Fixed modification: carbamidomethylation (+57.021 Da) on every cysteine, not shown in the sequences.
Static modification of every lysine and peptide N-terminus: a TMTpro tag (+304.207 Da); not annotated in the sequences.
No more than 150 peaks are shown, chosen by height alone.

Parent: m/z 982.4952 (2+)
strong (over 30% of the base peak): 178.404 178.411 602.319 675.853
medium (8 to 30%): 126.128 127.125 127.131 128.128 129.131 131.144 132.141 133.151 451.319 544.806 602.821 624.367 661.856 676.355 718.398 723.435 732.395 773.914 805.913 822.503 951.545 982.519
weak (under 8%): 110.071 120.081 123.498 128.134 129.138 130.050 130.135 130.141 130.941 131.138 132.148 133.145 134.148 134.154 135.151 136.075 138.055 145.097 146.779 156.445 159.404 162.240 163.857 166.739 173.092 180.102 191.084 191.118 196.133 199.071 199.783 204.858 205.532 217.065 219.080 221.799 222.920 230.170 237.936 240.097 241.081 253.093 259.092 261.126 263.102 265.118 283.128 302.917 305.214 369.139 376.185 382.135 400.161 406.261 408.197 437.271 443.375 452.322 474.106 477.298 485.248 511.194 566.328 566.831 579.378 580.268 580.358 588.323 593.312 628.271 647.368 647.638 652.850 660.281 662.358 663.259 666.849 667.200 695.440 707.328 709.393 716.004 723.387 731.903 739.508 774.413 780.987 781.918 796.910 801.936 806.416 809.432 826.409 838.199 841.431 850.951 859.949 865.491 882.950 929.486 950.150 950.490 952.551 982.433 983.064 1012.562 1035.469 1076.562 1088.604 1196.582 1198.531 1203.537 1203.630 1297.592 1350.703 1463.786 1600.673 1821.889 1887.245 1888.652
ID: TAFVVEHDFIM[+15.9949]ATY, very strong
PTMs: oxidation on M11
Molecular formula: C85[13C]7H135N17[15N]2O26S
Monoisotopic mass: 1962.9722 Da
Precursor mass error: +1.9 ppm
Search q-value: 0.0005
Species: Homo sapiens
Observed mass: 1962.976 Da
Specificity: one end was not made by the enzyme
Residues the ladder does not order: T13-Y14
Fragment assignments:
110.071: imm H
120.081: imm F
126.128: reporter
127.125: reporter
127.131: reporter
128.128: reporter
128.134: reporter
129.131: reporter
129.138: reporter
130.135: reporter
130.141: reporter
131.138: reporter
131.144: reporter
132.141: reporter
132.148: reporter
133.145: reporter
133.151: reporter
134.148: reporter
134.154: reporter
135.151: reporter
136.075: imm Y
145.097: internal-AT-28
173.092: internal-AT
191.084: internal-M[+15.9949]A-28
219.080: internal-M[+15.9949]A
253.093: internal-HD
261.126: internal-IM[+15.9949]
263.102: internal-DF
265.118: y2-18
283.128: y2
305.214: tag ion
376.185: internal-DFI
382.135: internal-EHD
400.161: internal-HDF
406.261: b1
408.197: internal-FIM[+15.9949]
477.298: b2
544.806: b7^2+
593.312: b8-18^2+
602.319: b8^2+
602.821: b8^2+ isotope
624.367: b3
666.849: b9-18^2+
675.853: b9^2+
676.355: b9^2+ isotope
695.440: a4
723.387: b10-18^2+
723.435: b4
732.395: b10^2+
796.910: b11-18^2+
805.913: b11^2+
806.416: b11^2+ isotope
822.503: b5
841.431: b12^2+
882.950: b13-18^2+
950.490: precursor-64^2+
951.545: b6
952.551: b6 isotope
1088.604: b7
1203.630: b8
1350.703: b9
1463.786: b10

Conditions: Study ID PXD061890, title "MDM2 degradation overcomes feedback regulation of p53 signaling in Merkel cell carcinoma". Origin (species): Homo sapiens. Protease for the digest: trypsin. Fragmentation by HCD; spectra measured on Orbitrap Fusion Lumos.